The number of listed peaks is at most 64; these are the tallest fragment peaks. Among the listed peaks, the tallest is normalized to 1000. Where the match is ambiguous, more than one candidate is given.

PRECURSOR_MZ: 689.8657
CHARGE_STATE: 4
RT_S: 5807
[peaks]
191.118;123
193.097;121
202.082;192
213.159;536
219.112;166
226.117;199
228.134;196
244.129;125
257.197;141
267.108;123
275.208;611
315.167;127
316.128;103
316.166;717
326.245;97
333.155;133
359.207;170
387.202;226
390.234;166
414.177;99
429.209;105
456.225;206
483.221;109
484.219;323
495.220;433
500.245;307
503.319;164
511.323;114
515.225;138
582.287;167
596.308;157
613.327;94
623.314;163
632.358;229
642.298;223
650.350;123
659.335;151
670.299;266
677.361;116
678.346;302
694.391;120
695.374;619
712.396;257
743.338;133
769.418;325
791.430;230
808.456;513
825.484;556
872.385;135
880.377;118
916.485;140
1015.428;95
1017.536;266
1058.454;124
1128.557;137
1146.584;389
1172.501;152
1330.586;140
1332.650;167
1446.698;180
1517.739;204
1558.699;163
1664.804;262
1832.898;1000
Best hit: VLLANSNLVPAFANWETFHELDKK 0.99
Mods: none | Elemental formula: C128H194N32O36 | Theoretical neutral mass: 2755.4334 Da | Mass error: +0.1 ppm | Matched intensity: 69% | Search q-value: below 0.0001 | Source protein: Urocanate hydratase (hutU, A0A0B6ADB8) | Residues: 97-120 | Precursor neutral mass: 2755.434 Da
What each peak is: 191.118 (AF-CO internal) | 202.082 (NS internal) | 213.159 (b2+) | 219.112 (AF internal) | 228.134 (NL internal) | 244.129 (DK internal) | 257.197 (y2-H2O+) | 267.108 (HE internal) | 275.208 (y2+) | 315.167 (SNL internal) | 316.128 (WE internal) | 316.166 (PAF internal) | 326.245 (b3+) | 333.155 (FAN internal) | 387.202 (PAFA internal) | 390.234 (y3+) | 414.177 (FHE internal) | 429.209 (NSNL internal) | 495.220 (HELD internal) | 503.319 (y4+) | 511.323 (b5+) | 515.225 (ETFH internal) | 632.358 (y5+) | 694.391 (b7-H2O+) | 695.374 (b7-NH3+) | 712.396 (b7+) | 769.418 (y6+) | 808.456 (b8-NH3+) | 825.484 (b8+) | 916.485 (y7+) | 1017.536 (y8+) | 1128.557 (y9-H2O+) | 1146.584 (y9+) | 1332.650 (y10+) | 1446.698 (y11+) | 1517.739 (y12+) | 1664.804 (y13+) | 1832.898 (y15+)

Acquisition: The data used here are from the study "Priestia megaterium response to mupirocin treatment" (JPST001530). The specimen is from Priestia megaterium NBRC 15308 = ATCC 14581. Proteomic analysis of Priestia megaterium cells on a Q Exactive mass spectrometer. Sample conditions: strain: NBRC 15308 (ATCC 14581). Peptides were generated by digestion with trypsin. Spectra from Q Exactive.